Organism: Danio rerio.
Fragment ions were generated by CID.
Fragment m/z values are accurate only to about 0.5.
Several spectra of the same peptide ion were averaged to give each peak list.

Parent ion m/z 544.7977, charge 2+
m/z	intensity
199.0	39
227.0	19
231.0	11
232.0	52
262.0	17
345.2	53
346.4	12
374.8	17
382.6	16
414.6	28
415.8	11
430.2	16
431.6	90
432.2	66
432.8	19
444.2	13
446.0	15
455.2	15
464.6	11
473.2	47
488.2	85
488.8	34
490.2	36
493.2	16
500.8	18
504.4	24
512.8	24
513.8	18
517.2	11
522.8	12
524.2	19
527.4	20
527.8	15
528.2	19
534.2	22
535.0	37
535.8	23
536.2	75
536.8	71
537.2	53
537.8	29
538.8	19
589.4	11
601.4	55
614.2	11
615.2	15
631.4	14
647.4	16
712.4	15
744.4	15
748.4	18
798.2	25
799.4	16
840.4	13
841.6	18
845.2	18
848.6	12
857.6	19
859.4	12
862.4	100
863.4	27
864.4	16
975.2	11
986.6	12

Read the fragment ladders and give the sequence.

The precursor ion at m/z 544.7977 carries charge 2+, so its neutral mass is 1087.581 Da.

Reading the y ions from the C-terminus, with water plus a proton (19.018) as the start:
y2 232.0: +213.0 = possibly G + R, or N + V
y3 345.2: +113.2 = L/I
y4 473.2: +128.0 = K/Q
y5 601.4: +128.2 = K/Q
y6 748.4: +147.0 = tentatively F, or M(+15.99)
y7 862.4: +114.0 = N
Subtracting the last y ion from MH+: 226.2 = possibly E + P, or L/I + L/I

Beginning at a proton (1.007), read the b ions from the N-terminus:
b2 227.0: +226.0 = possibly E + P, or L/I + L/I
b4 488.2: +261.2 = possibly F + N, or M(+15.99) + N
b6 744.4: +256.2 = tentatively K/Q + K/Q
b7 857.6: +113.2 = L/I
From the final b ion to the whole peptide (MH+ minus water): 213.0 = possibly G + R, or N + V

Sequence with mass gaps: [gap 226.0]N[gap 147.0](K/Q)(K/Q)L[gap 213.0]. Leu and Ile weigh the same, so both are written L.

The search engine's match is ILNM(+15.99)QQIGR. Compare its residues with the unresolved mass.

The gap of 226.0 is IL, calculated 226.168.
The gap of 147.0 is M(+15.99), calculated 147.035.
The gap of 213.0 is GR, calculated 213.123.
Peptide mass: 1087.581 Da (calculated).

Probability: 99%
Peak identities: 199.0: a2, 227.0: b2, 232.0: y2, 345.2: y3, 374.8: y6^2+, 431.6: y7^2+, 473.2: y4, 488.2: b4, 536.2: precursor-H2O^2+, 601.4: y5, 744.4: b6, 748.4: y6, 840.4: b7-NH3, 857.6: b7, 862.4: y7, 863.4: y7 isotope